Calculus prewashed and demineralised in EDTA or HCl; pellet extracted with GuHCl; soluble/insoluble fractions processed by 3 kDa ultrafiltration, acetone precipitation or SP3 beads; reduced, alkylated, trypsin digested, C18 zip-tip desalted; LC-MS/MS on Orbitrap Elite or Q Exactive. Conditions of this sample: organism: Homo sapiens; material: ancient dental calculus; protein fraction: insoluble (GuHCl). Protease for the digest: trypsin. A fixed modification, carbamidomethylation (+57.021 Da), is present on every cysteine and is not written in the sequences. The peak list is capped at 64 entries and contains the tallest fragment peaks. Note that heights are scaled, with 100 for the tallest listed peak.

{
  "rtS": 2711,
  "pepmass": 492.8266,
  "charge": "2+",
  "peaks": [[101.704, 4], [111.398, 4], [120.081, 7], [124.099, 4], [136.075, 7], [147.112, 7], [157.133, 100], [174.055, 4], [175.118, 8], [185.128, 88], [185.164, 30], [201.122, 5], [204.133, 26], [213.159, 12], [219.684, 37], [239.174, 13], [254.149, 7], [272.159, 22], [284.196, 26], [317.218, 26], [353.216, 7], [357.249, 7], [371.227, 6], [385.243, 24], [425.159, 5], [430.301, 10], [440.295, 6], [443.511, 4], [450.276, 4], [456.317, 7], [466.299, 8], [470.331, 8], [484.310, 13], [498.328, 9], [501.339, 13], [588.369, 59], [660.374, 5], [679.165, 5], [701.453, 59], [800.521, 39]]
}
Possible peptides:
1. ALVLSALLGK | 99%
PTMs: none; Elemental formula: C46H85N11O12; Theoretical neutral mass: 983.6379 Da; Precursor neutral mass: 983.639 Da; Order not shown by the fragments: A1-L2
Assigned peaks: 147.112 is y1 +K, 204.133 is y2 +G, 317.218 is y3 +L, 430.301 is y4 +L, 501.339 is y5 +A, 588.369 is y6 +S, 701.453 is y7 +L, 800.521 is y8 +V, 185.128 is b2 +AL, 284.196 is b3 +V, 484.310 is b5 +LS, 466.299 is b5-18, 157.133 is a2, 456.317 is a5, 185.164 is internal LV-28, 201.122 is internal LS, 213.159 is internal LV, 254.149 is internal LSA-18, 272.159 is internal LSA, 371.227 is internal VLSA, 385.243 is internal LSAL